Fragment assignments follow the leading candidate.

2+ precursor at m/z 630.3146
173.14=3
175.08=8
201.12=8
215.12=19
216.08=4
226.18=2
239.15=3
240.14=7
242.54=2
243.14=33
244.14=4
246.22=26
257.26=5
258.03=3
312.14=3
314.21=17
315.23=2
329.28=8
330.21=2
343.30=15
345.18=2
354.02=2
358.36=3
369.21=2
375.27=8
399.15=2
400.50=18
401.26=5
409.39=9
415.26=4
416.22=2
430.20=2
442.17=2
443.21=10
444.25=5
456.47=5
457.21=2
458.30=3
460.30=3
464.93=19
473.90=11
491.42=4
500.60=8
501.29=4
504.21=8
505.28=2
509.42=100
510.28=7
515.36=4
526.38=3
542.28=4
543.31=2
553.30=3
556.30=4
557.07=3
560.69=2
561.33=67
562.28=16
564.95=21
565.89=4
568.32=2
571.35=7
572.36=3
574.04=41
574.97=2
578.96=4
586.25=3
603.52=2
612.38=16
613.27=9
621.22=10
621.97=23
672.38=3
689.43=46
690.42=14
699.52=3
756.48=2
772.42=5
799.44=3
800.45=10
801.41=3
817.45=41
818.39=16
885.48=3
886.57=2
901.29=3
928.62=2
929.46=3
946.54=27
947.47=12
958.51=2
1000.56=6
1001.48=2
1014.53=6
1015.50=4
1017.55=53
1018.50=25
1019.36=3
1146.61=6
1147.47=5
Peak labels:
  175.08 y1
  215.12 a2
  243.14 b2
  246.22 y2
  314.21 b3
  375.27 y3
  409.39 y7++
  415.26 a4
  443.21 b4
  464.93 y8-H2O++
  473.90 y8++
  504.21 y4
  505.28 y4 isotope
  509.42 y9++
  553.30 b5-H2O
  561.33 y5
  562.28 y5 isotope
  564.95 y10-H2O++
  571.35 b5
  572.36 b5 isotope
  574.04 y10++
  621.22 precursor-H2O++
  672.38 y6-NH3
  689.43 y6
  690.42 y6 isotope
  699.52 b6
  756.48 b7
  799.44 y7-H2O
  800.45 y7-NH3
  801.41 y7-NH3 isotope
  817.45 y7
  818.39 y7 isotope
  885.48 b8
  929.46 y8-NH3
  946.54 y8
  947.47 y8 isotope
  1000.56 y9-NH3
  1001.48 y9-NH3 isotope
  1014.53 b9
  1015.50 b9 isotope
  1017.55 y9
  1018.50 y9 isotope
  1146.61 y10
  1147.47 y10 isotope
ID: LEAEQKGEEAR
How sure: 99%
Other contenders: -
Elemental formula: C51H86N16O21
Precursor error: -0.6 ppm
Intensity explained: 74%
Backbone bonds with an ion: 10 of 10
Precursor neutral mass: 1258.615 Da
Stretches of unproven order: none

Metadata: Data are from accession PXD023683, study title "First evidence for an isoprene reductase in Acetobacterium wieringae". Enzyme: trypsin. Mass spectrometer: Orbitrap Fusion Lumos. Fragmentation method: HCD. Fragment tolerance: 0.5 m/z.